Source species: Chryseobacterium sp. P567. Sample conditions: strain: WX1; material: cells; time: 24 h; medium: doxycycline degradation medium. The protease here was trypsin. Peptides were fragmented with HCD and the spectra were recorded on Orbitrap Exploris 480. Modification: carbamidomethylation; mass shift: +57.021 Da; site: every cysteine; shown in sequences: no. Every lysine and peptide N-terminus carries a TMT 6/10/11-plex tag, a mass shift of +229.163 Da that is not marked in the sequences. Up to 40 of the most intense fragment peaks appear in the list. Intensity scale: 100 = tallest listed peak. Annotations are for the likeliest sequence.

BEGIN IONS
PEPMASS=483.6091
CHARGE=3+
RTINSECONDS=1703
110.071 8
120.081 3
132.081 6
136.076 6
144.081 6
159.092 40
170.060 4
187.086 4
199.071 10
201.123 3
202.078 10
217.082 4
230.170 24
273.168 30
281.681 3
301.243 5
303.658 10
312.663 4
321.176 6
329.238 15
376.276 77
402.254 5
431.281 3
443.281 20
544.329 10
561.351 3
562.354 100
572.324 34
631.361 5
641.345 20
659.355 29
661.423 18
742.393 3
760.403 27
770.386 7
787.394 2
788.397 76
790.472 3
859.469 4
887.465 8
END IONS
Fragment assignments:
m/z 376.276: y1
m/z 562.354: y2
m/z 281.681: y2^2+
m/z 661.423: y3
m/z 790.472: y4
m/z 659.355: b4
m/z 788.397: b5
m/z 887.465: b6
m/z 273.168: y2-17^2+
m/z 641.345: b4-18
m/z 770.386: b5-18
m/z 631.361: a4
m/z 760.403: a5
m/z 859.469: a6
m/z 201.123: int(SL)
m/z 159.092: W immonium
m/z 230.170: intact tag
Plausible peptides:
* NDSLQ[+0.9840]VWK (likely)
* NDLSQ[+0.9840]VWK (unlikely)
Measured neutral mass: 1447.805 Da